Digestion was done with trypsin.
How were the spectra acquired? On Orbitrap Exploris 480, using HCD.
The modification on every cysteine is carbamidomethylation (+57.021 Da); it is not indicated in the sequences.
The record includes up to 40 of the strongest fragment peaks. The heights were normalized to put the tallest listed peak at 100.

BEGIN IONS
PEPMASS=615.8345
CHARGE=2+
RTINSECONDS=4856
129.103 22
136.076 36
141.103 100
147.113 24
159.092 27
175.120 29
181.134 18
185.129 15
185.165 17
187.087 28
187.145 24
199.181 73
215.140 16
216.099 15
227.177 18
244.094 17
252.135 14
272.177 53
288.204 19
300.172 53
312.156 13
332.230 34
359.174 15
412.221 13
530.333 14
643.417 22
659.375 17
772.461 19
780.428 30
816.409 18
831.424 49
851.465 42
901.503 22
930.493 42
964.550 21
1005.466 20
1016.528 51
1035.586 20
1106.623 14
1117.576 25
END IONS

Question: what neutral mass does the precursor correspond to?
The calculation (m/z − 1.00728) × 2 returns 1229.654 Da.

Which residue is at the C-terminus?
Arginine (R)

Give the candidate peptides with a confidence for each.
1) LTDEELIEIR (0.99)

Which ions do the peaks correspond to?
y1 175.120, a2 187.145, b2 215.140, y2 288.204, b3-18 312.156, y4 530.333, y5 643.417, y6 772.461, y7 901.503, y8 1016.528, y9 1117.576

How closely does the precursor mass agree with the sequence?
The mass error is +3.3 ppm, as the calculated m/z is 615.8324.

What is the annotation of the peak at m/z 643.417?
The peak at m/z 643.417 is y5: the last 5 residues (LIEIR), charge 1+.

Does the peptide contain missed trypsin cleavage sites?
No missed sites.

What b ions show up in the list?
b2.